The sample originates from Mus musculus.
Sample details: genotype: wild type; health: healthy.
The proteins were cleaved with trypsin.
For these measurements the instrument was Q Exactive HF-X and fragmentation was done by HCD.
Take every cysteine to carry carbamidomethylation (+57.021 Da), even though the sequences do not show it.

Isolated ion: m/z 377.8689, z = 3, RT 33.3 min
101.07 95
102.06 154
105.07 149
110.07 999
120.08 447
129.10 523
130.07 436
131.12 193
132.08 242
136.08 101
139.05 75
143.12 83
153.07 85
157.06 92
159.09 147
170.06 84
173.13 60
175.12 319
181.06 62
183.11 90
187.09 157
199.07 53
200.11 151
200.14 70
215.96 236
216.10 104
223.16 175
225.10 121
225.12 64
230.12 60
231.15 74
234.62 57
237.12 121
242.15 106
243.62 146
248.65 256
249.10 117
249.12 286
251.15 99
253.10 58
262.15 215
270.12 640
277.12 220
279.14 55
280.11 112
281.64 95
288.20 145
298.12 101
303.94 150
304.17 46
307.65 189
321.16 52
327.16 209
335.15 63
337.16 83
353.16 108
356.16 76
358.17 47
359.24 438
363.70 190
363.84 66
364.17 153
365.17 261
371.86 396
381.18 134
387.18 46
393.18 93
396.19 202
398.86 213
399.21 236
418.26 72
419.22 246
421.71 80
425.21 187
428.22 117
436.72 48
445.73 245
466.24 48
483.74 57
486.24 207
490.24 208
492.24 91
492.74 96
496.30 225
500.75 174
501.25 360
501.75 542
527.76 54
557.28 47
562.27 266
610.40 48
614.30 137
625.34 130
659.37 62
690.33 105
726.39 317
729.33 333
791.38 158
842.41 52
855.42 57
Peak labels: 175.12: y1, 425.21: y3, 562.27: y4, 281.64: y4^2+, 690.33: y5, 791.38: y6, 396.19: y6^2+, 445.73: y7^2+, 242.15: b2, 321.16: y2-NH3, 337.16: y5-NH3^2+, 436.72: y7-H2O^2+, 500.75: y8-H2O^2+, 501.25: y8-NH3^2+, 225.12: b2-NH3, 371.86: prec-H2O^3+, 335.15: internal QHS-H2O, 353.16: internal QHS, 466.24: internal VTQH, 101.07: imm. Q, 110.07: imm. H, 136.08: imm. Y
ID: LQVTQHSYR [secure, 99%]
Chemical formula: C49H78N16O15; Precursor mass error: +1.4 ppm; Cleavages seen: 6 of 8; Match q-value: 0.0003; Source protein: Phosphatidylinositol 4,5-bisphosphate 5-phosphatase A (Inpp5j, P59644); Species: Mus musculus